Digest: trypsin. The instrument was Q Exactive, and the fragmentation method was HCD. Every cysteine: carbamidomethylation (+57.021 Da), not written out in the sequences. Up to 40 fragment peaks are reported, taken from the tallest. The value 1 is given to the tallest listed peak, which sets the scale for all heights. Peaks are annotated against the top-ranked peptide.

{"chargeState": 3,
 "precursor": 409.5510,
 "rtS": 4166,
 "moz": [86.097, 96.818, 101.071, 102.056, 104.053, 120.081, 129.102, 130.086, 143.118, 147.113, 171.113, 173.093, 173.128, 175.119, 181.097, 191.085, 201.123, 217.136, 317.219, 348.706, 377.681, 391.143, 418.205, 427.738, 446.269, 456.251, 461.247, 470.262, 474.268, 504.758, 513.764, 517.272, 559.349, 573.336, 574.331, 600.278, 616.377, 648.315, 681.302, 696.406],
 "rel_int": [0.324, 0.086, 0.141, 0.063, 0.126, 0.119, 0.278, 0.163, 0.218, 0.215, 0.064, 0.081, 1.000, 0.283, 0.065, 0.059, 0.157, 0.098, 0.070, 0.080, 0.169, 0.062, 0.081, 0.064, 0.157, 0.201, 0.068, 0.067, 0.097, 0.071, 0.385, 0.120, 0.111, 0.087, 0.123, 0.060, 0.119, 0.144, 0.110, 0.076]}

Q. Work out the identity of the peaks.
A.
m/z 147.11: y1 +K
m/z 317.22: y3 +GL
m/z 559.35: y5 +IE
m/z 696.41: y6 +H
m/z 348.71: y6 2+
m/z 427.74: y8 2+ +GT
m/z 456.25: y9 2+ +G
m/z 513.76: y10 2+ +D
m/z 201.12: b2 +TV
m/z 129.10: y1-H2O
m/z 130.09: y1-NH3
m/z 504.76: y10-H2O 2+
m/z 173.13: a2
m/z 143.12: int. GL-CO
m/z 171.11: int. GL
m/z 86.10: immonium L/I
m/z 102.06: immonium E

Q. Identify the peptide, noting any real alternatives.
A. TVDGGTHIEGLK, 0.99